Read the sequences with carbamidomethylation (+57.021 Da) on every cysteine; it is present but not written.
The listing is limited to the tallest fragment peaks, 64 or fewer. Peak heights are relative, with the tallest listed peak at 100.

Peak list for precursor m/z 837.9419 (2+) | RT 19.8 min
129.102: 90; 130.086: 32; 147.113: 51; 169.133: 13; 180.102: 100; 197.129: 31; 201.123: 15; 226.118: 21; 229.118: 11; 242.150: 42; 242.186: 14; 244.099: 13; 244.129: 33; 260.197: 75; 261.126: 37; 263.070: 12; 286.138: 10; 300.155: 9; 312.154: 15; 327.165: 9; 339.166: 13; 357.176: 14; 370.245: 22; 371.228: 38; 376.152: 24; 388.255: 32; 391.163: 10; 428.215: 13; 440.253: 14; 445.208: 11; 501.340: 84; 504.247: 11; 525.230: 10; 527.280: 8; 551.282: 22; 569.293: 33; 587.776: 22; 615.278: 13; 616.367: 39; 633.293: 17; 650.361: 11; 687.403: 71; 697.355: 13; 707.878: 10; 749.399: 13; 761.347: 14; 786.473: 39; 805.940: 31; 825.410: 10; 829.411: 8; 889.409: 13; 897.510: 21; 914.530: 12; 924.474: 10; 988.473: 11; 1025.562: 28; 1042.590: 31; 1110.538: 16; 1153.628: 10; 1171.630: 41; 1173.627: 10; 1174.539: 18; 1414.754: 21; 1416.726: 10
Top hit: LM(ox)DKEQQVADLQLK
Est. probability: 0.99
Close rivals: none
Modifications: oxidation on M2; Precursor mass error: +2.0 ppm; Matched intensity: 84%; Cleavages seen: 12 of 13; Protein's organism: Homo sapiens; Observed mass: 1673.869 Da; Stretches of unproven order: L1-M2
Ions assigned: 129.102 y1-H2O+; 501.340 y4+; 260.197 y2+; 687.403 y6+; 147.113 y1+; 242.150 LQ internal; 1171.630 y10+; 616.367 y5+; 786.473 y7+; 371.228 y3-NH3+; 261.126 b2+; 569.293 b5-CH4SO+; 244.129 DK internal; 130.086 y1-NH3+; 388.255 y3+; 197.129 b2-CH4SO+; 805.940 prec-CH4SO++; 1042.590 y9+; 1025.562 y9-NH3+; 376.152 b3+; 370.245 y3-H2O+; 587.776 b10++; 1414.754 y12+; 897.510 y8-NH3+; 1174.539 b10+; 633.293 b5+; 1110.538 b10-CH4SO+; 312.154 b3-CH4SO+; 201.123 DL-CO internal; 357.176 DLQ internal; 440.253 b4-CH4SO+; 761.347 b6+; 242.186 y2-H2O+; 889.409 b7+; 697.355 b6-CH4SO+; 615.278 b5-H2O+; 428.215 ADLQ internal; 263.070 M(ox)D internal; 914.530 y8+; 988.473 b8+; 504.247 b4+; 650.361 y11++; 445.208 b7++; 229.118 DL internal; 286.138 VAD internal; 707.878 y12++; 391.163 M(ox)DK internal; 924.474 b8-CH4SO+; 825.410 b7-CH4SO+; 1153.628 y10-H2O+; 300.155 ADL internal

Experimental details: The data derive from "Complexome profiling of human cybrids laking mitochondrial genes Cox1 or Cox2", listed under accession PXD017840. Biological source: Homo sapiens. Experimental condition: run type: fraction series; strain: 143B osteosarcoma-derived cybrid; genotype: lacking mitochondrial MT-CO1 (Cox1); extract: blue-native gel slice, in-gel tryptic digest; fraction: 36. Cleaved with trypsin. Precursors were fragmented using HCD; instrument: Q Exactive.